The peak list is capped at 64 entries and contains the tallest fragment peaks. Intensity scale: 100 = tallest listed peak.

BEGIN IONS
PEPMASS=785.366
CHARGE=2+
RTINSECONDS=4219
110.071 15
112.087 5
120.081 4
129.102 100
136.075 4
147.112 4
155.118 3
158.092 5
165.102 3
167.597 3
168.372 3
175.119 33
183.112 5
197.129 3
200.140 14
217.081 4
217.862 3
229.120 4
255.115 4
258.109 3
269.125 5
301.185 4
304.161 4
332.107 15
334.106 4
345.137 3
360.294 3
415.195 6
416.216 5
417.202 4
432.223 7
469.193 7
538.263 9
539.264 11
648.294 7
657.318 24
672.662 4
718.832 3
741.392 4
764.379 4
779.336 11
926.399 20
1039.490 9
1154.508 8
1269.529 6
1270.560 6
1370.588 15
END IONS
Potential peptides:
#1 AKTDDIFMSEQER, 99%
Molecular formula: C65H104N18O25S
Calculated monoisotopic mass: 1568.7141 Da
Matched intensity: 43%
Bond coverage: 10 of 12
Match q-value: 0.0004
Protein: Uncharacterized protein (CHLRE_02g145850v5, A8J0X0)
Residues: 438-450
Precursor neutral mass: 1568.717 Da
Order not shown by the fragments: A1-K2, S9-E10
Peak identities: y1 = 175.12 | y7 = 926.40 | internal TDD = 332.11 | y11 = 1370.59 | b2 = 200.14 | y6 = 779.34 | y8 = 1039.49 | y9 = 1154.51 | y5 = 648.29 | y3 = 432.22 | y10 = 1269.53 | y3-NH3 = 415.20 | y1-NH3 = 158.09 | b2-NH3 = 183.11 | b4 = 416.22 | immonium R-NH3 = 112.09 | immonium F = 120.08 | y2 = 304.16 | b3 = 301.19

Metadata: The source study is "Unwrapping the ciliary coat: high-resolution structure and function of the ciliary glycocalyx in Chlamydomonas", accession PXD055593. Species sampled: Chlamydomonas reinhardtii. Recorded for this sample: strain: M32; genotype: wild type; material: isolated cilia. The peptides come from proteins digested with trypsin. The peptide ions were fragmented by HCD; the mass spectrometer was Q Exactive HF.